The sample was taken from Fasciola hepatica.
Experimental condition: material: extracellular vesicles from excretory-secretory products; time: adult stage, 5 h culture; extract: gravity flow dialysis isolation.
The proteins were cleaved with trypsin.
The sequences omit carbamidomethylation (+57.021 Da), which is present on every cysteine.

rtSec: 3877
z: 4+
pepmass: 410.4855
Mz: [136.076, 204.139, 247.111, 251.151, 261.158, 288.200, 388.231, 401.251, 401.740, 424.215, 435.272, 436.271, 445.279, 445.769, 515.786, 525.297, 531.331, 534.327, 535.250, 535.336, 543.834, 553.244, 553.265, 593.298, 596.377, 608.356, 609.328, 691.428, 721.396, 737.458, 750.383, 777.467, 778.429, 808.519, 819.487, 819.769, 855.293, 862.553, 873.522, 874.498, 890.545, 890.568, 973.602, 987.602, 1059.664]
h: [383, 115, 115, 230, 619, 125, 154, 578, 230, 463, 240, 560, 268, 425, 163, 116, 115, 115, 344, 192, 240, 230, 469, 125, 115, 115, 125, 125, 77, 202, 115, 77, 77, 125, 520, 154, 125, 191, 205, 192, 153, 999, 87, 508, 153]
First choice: IHGLKEVLPVEYGGK
Certainty: 0.99
Mods: none
Formula: C76H123N19O21
Bonds covered: 7 of 14
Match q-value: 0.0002
Ions assigned: 136.076 imm Y | 251.151 b(2) | 261.158 y(3) | 424.215 y(4) | 445.769 b(8)++ | 531.331 b(5)-H2O | 535.250 y(5)-H2O | 543.834 b(10)++ | 553.265 y(5) | 608.356 b(11)++ | 777.467 b(7) | 862.553 a(8) | 873.522 b(8)-NH3 | 890.545 b(8) | 987.602 b(9)